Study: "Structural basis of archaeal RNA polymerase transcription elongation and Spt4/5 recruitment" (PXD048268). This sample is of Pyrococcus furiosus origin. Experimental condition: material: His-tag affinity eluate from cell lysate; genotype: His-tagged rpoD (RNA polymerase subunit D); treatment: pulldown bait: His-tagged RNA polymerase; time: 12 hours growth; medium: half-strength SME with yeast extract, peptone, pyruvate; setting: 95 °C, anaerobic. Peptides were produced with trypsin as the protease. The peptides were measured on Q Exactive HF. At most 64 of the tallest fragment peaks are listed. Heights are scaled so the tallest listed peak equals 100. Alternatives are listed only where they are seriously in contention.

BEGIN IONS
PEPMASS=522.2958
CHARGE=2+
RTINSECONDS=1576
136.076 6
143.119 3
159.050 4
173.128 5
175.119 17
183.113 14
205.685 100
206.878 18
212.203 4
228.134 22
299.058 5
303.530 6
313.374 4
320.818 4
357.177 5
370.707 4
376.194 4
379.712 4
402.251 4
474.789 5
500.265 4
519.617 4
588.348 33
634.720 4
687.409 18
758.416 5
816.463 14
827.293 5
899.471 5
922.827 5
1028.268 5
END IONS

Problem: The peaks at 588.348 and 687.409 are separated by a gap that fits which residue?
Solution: The observed gap, 99.061, agrees with the residue mass of valine (V), 99.068.

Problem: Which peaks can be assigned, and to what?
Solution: 588.348 -> y5; 228.134 -> b2; 687.409 -> y6; 175.119 -> y1; 816.463 -> y7; 357.177 -> b3; 402.251 -> y3

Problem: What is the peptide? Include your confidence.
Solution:
1) LNEVSVLNR, 99%